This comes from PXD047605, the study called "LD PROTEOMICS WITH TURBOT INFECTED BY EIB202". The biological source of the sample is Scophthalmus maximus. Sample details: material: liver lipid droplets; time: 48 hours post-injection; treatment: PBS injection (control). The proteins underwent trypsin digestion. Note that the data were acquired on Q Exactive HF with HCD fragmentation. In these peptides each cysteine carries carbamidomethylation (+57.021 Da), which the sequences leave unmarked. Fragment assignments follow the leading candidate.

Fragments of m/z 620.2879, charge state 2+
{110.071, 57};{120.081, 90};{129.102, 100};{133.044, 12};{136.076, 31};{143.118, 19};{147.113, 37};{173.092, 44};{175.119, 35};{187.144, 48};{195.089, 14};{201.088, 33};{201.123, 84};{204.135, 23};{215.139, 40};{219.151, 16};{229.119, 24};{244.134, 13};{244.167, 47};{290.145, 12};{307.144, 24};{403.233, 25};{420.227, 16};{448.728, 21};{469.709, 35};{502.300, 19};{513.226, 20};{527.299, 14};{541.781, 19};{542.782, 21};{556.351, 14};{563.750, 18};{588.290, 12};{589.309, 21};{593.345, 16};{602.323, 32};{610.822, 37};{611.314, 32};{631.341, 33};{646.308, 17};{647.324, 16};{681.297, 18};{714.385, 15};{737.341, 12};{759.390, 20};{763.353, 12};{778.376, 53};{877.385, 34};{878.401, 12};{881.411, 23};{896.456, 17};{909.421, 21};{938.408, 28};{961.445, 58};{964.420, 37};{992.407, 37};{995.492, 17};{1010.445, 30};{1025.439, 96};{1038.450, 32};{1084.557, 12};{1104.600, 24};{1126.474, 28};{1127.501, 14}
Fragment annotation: Imm-C(cam) = 133.044 | y1 = 175.119 | a2 = 187.144 | b2 = 215.139 | y2 = 290.145 | y3 = 403.233 | y7++ = 469.709 | y4 = 502.300 | y8++ = 513.226 | y9++ = 563.750 | prec-CH4SO++ = 588.290 | y5 = 631.341 | y6 = 778.376 | y7 = 938.408 | y8-CH4SO = 961.445 | y8 = 1025.439 | y9 = 1126.474
Call: ITSCM(ox)EVLDR (confident, 99%)
Modifications: oxidation on M5 | Elemental formula: C49H86N14O19S2 | Calculated monoisotopic mass: 1238.5635 Da | Backbone bonds with an ion: 9 of 9 | Residues whose order the peaks leave open: none